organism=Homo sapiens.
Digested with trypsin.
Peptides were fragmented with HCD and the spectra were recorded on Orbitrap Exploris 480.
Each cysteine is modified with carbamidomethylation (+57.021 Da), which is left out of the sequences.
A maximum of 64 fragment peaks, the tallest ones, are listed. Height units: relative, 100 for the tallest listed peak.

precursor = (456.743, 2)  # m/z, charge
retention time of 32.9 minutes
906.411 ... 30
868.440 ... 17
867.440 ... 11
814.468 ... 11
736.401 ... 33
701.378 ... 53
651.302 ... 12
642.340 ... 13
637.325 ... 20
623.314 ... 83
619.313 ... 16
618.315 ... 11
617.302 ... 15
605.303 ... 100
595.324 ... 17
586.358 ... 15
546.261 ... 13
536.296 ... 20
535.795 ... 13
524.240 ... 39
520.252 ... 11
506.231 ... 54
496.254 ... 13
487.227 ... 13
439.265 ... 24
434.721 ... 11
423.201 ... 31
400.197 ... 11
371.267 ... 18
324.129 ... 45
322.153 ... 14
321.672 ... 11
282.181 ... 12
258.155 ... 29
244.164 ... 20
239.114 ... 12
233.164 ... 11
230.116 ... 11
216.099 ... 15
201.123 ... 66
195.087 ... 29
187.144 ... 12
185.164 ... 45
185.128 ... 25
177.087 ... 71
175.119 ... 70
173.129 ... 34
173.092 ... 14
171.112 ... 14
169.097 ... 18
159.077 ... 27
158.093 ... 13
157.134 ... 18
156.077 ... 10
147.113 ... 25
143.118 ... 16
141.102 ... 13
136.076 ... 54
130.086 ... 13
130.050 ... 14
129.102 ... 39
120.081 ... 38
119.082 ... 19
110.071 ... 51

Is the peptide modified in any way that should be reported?
Nope.

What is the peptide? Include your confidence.
GHEVTVLAS
ID confidence: secure
Alternatives: none close

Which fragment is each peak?
177.09,y2 +AS
195.09,b2 +GH
324.13,b3 +E
423.20,b4 +V
524.24,b5 +T
623.31,b6 +V
736.40,b7 +L
159.08,y2-H2O
506.23,b5-H2O
605.30,b6-H2O
496.25,a5
110.07,imm H

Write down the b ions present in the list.
b2, b3, b4, b5, b6 and b7.

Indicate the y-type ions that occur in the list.
y2.

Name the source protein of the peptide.
UDP-glucuronosyltransferase 2B10 (UGT2B10, P36537), residues 49 to 57 (other genes whose proteins hold it: 4).

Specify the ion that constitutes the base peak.
At m/z 605.303: b6-H2O, corresponding to the first 6 residues (GHEVTV), charge 1+ after loss of water.